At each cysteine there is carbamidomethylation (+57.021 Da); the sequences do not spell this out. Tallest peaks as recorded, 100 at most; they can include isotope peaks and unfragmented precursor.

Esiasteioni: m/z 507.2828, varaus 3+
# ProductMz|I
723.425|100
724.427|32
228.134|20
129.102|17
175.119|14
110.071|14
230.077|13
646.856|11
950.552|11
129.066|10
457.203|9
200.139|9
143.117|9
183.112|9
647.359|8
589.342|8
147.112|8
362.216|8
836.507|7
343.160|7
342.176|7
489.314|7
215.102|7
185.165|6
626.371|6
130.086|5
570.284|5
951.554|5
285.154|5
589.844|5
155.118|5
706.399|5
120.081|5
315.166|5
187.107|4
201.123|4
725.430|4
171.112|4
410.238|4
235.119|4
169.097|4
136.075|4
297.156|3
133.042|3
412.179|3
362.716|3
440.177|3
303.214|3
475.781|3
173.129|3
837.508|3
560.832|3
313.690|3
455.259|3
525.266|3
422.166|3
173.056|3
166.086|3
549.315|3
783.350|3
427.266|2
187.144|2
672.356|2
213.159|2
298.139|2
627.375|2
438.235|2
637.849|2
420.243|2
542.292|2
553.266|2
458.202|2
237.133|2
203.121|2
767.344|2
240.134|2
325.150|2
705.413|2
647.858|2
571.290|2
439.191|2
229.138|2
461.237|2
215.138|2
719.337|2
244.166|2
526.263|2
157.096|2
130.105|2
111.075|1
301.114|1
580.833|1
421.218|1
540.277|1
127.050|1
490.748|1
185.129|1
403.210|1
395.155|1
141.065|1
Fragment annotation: 175.119 y1 +R, 303.214 y2 +K, 489.314 y4 +SV, 626.371 y5 +H, 313.690 y5++, 723.425 y6 +P, 362.216 y6++, 836.507 y7 +I, 950.552 y8 +N, 475.781 y8++, 560.832 y10++ +GL, 589.342 y11++ +G, 646.856 y12++ +D, 129.066 b2 +GA, 228.134 b3 +V, 343.160 b4 +D, 457.203 b6 +GG, 570.284 b7 +L, 705.413 y6-H2O, 706.399 y6-NH3, 580.833 y11-NH3++, 637.849 y12-H2O++, 325.150 b4-H2O, 439.191 b6-H2O, 200.139 a3, 315.166 a4, 542.292 a7, 143.117 internal AV-CO, 169.097 internal SV-H2O, 171.112 internal AV, 173.056 internal DG, 187.107 internal SV, 215.102 internal VD, 230.077 internal DGG, 235.119 internal PH, 285.154 internal GLN, 342.176 internal GGLN, 421.218 internal PHSV, 549.315 internal PHSVK, 110.071 imm(H), 111.075 imm(H) isotope, 229.138 b3 isotope, 362.716 y6++ isotope, 458.202 b6 isotope, 571.290 b7 isotope, 589.844 y11++ isotope, 627.375 y5 isotope, 647.359 y12++ isotope, 647.858 y12++ 2nd isotope, 724.427 y6 isotope, 725.430 y6 2nd isotope, 837.508 y7 isotope, 951.554 y8 isotope
Match: GAVDGGLNIPHSVKR
P(correct): 0.99
Modifications: none
Molecular formula: C65H110N22O20
Calculated monoisotopic mass: 1518.8267 Da
Precursor mass error: -0.1 ppm
From protein: Large ribosomal subunit protein uL18 (RpL5, Q1HQU2)
Residues: 165-179
Order not shown by the fragments: G1-A2, S12-V13

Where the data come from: Species listed for the study: Aedes aegypti and Dengue virus. Digestion enzyme: trypsin.